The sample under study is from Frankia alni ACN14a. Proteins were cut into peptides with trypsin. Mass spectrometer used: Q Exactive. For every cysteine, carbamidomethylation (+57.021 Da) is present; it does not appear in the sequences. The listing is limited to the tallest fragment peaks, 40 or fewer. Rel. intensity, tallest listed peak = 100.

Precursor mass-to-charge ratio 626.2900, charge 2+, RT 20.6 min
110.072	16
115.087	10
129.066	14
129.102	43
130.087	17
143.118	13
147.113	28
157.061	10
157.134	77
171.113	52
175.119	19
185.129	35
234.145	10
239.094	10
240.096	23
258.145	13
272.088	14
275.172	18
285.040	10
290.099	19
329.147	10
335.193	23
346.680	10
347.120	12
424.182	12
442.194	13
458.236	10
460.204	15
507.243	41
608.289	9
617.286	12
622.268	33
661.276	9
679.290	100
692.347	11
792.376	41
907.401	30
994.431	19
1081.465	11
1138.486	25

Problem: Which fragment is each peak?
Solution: 129.102 -> y1-H2O | 130.087 -> y1-NH3 | 143.118 -> a2 | 147.113 -> y1 | 171.113 -> b2 | 234.145 -> y2 | 258.145 -> b3 | 272.088 -> SSD-H2O internal | 290.099 -> SSD internal | 335.193 -> y3 | 347.120 -> GSSD internal | 442.194 -> b5-H2O | 460.204 -> b5 | 507.243 -> y5 | 617.286 -> parent-H2O(2+) | 622.268 -> y6 | 661.276 -> y7-H2O | 679.290 -> y7 | 792.376 -> y8 | 907.401 -> y9 | 994.431 -> y10 | 1081.465 -> y11 | 1138.486 -> y12

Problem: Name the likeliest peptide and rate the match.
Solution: LGSSDLGN[Deamidated]GDTSK (confidence 99%)

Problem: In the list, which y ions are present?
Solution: y1, y2, y3, y5, y6, y7, y8, y9, y10, y11 and y12.

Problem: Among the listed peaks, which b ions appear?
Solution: b2, b3 and b5.

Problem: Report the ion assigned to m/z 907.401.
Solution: It is y9 at m/z 907.401: the last 9 residues (DLGNGDTSK), charge 1+.